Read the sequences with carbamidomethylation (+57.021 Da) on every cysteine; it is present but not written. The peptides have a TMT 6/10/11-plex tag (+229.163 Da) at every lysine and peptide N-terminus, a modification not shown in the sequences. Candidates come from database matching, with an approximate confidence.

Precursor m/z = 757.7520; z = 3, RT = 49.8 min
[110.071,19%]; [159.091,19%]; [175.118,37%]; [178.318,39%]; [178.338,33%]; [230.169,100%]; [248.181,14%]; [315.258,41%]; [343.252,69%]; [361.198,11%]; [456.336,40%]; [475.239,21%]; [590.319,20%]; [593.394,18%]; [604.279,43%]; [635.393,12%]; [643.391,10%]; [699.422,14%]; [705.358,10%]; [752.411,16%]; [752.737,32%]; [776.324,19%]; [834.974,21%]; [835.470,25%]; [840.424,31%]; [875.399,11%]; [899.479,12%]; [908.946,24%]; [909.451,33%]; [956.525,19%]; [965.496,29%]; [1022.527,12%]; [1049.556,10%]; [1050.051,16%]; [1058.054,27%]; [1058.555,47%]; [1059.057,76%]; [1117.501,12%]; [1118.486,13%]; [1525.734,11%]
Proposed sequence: ILHGFKNQVGDENWR
Estimated confidence: 99%
Also possible: none found
PTMs: only the fixed ones
Theoretical neutral mass: 2270.2326 Da
Precursor mass error: +0.7 ppm
Intensity explained: 43%
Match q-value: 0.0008
Observed mass: 2270.234 Da
Residues the ladder does not order: G4-K6, N7-Q8, G10-D11
Fragment annotation: 175.118 -> y1, 361.198 -> y2, 475.239 -> y3, 604.279 -> y4, 776.324 -> y6, 875.399 -> y7, 1117.501 -> y9, 343.252 -> b1, 456.336 -> b2, 593.394 -> b3, 315.258 -> a1, 110.071 -> imm(H), 159.091 -> imm(W), 230.169 -> whole tag

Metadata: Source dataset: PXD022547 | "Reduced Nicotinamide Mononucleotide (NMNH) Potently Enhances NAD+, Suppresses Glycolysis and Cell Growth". Sample source (organism): Homo sapiens. Sample conditions: material: cultured cells. Digested with trypsin. These are HCD spectra acquired on Orbitrap Fusion Lumos.